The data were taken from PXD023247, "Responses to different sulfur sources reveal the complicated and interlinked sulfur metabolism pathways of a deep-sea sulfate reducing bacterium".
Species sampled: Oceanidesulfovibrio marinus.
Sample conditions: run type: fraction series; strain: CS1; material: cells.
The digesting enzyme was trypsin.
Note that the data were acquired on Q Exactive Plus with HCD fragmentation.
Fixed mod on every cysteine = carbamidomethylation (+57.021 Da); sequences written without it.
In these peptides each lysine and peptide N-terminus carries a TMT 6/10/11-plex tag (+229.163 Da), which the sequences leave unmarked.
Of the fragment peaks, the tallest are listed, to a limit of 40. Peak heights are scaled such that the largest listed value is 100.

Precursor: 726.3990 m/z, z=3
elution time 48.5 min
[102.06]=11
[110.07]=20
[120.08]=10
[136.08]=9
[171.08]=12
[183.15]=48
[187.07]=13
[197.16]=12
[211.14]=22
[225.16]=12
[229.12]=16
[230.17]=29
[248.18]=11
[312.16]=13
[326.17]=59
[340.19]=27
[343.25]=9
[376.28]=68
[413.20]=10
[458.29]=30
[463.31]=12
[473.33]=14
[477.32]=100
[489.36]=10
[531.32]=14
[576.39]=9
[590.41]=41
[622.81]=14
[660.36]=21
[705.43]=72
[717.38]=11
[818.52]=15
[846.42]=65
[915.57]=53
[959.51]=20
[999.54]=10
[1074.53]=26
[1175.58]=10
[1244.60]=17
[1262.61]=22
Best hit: IGMEGELDTSPIDITK
Certainty: very high, 99%
Next best: none close
Mods: only the fixed ones | Elemental formula: C89[13C]8H163N19[15N]2O32S | Calculated monoisotopic mass: 2176.1703 Da | Organism: Oceanidesulfovibrio marinus | Precursor neutral mass: 2176.175 Da | Stretches of unproven order: G2-M3
Ions assigned:
ion	m/z
y2	477.32
y4	705.43
y1	376.28
b6	846.42
int PID	326.17
y6	915.57
int PI-CO	183.15
y3	590.41
y6^2	458.29
cleaved tag	230.17
b8	1074.53
b10	1262.61
int PI	211.14
b4	660.36
b7	959.51
b10-H2O	1244.60
int LD	229.12
y5	818.52
b3	531.32
int EG	187.07
E immonium	102.06
b5	717.38
int SPID	413.20
b9	1175.58
b1	343.25